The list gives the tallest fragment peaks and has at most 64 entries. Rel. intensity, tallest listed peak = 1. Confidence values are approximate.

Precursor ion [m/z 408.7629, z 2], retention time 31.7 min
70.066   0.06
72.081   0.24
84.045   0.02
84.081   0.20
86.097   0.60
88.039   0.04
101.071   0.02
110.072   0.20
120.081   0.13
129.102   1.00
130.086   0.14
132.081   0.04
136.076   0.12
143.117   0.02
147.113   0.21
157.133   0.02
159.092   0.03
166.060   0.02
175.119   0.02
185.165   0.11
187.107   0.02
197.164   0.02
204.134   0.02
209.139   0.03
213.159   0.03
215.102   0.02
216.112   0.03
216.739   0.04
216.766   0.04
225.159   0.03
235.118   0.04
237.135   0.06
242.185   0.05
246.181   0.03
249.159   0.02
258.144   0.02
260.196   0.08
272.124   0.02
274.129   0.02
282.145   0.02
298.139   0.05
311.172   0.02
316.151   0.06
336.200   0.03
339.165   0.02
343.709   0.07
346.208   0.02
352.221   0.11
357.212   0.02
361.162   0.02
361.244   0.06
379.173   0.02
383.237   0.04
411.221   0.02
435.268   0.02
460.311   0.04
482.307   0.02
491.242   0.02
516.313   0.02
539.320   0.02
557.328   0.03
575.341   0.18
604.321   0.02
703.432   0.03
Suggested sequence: LKVSELK (0.55)
Neutral mass: 815.511 Da
Fragment assignments: immonium V = 72.081, immonium E-H2O = 84.045, immonium K-NH3 = 84.081, immonium L/I = 86.097, y1-H2O = 129.102, y1-NH3 = 130.086, y1 = 147.113, b2-NH3 = 225.159, b2 = 242.185, y2 = 260.196, VSE-H2O internal = 298.139, VSE internal = 316.151, y6-NH3²⁺ = 343.709, y6²⁺ = 352.221, b5-H2O = 539.320, b5 = 557.328, y5 = 575.341, y6 = 703.432

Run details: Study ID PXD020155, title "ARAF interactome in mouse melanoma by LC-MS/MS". Taxonomy: Mus musculus. Conditions of this sample: strain: NRAS-mutated mouse melanoma cells; material: cultured melanoma cells; medium: HAM F-12 with 10% fetal bovine serum; extract: anti-ARAF immunoprecipitation, on-bead tryptic digest. Enzyme: trypsin. MS/MS on Q Exactive HF-X, fragmentation by HCD.